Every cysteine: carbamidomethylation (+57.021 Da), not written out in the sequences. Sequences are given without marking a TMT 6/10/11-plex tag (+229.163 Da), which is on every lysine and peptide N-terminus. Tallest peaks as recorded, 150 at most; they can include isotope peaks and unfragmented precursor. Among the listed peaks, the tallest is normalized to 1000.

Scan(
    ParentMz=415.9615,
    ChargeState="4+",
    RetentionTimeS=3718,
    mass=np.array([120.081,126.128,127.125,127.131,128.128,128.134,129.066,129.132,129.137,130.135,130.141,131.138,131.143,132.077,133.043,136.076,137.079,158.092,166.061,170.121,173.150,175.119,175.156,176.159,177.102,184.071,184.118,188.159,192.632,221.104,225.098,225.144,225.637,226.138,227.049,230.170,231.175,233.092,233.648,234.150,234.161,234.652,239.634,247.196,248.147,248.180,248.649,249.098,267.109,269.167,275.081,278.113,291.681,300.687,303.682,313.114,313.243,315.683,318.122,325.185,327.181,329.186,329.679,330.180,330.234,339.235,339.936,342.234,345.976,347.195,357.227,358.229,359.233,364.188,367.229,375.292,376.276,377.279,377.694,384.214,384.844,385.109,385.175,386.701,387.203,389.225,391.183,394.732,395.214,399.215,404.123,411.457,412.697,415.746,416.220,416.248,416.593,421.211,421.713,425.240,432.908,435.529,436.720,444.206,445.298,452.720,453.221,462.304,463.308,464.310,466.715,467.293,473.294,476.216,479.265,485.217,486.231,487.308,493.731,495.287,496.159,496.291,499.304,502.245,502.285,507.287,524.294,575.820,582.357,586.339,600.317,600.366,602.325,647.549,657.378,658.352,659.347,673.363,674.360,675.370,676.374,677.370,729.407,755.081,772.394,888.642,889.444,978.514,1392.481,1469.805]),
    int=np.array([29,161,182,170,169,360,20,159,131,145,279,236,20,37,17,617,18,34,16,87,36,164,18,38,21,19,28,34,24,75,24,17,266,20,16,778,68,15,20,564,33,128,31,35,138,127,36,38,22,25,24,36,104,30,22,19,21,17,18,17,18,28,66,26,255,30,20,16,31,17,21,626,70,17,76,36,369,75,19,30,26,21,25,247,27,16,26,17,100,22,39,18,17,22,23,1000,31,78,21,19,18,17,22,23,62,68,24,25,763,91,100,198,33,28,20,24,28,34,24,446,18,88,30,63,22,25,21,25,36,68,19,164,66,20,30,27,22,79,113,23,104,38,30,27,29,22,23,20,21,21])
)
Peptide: QHYNCEHSK, probability 0.99
Modifications: only the fixed ones
Share of listed intensity explained: 61%
Bonds covered: 8 of 8
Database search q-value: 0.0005
Protein match: Serpin H1 (SERPINH1, P50454)
Residues: 152-160
Taxon: Homo sapiens
Measured neutral mass: 1659.817 Da
Residues whose order the peaks leave open: none
Peak annotations:
376.276 y1 +K
463.308 y2 +S
600.366 y3 +H
300.687 y3++
729.407 y4 +E
889.444 y5 +C
502.245 y6++ +N
358.229 b1 +Q
495.287 b2 +H
248.147 b2++
658.352 b3 +Y
329.679 b3++
772.394 b4 +N
386.701 b4++
466.715 b5++ +C
445.298 y2-H2O
582.357 y3-H2O
291.681 y3-H2O++
493.731 y6-NH3++
239.634 b2-NH3++
377.694 b4-H2O++
330.234 a1
467.293 a2
411.457 parent-H2O++++
225.098 HS internal
249.098 EH-H2O internal
267.109 EH internal
275.081 NC internal
278.113 YN internal
404.123 NCE internal
133.043 imm C(cam)
136.076 imm Y
230.170 whole tag
126.128 reporter ion
127.125 reporter ion
127.131 reporter ion
128.128 reporter ion
128.134 reporter ion
129.132 reporter ion
129.137 reporter ion
130.135 reporter ion
130.141 reporter ion
131.138 reporter ion
131.143 reporter ion
137.079 imm Y isotope
231.175 whole tag isotope
248.649 b2++ isotope
330.180 b3++ isotope
359.233 b1 isotope
377.279 y1 isotope
387.203 b4++ isotope
464.310 y2 isotope
496.291 b2 isotope

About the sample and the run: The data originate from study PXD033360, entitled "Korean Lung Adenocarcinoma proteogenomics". In terms of species, the sample is from Homo sapiens. Experimental condition: material: lung tissue; clinical group: never-smoker lung adenocarcinoma without EGFR or ALK alteration; extract: tryptic peptides, high-pH reversed-phase fraction, global proteome; fraction: 7. The proteins had been digested by trypsin. Precursors were fragmented using HCD; instrument: Q Exactive.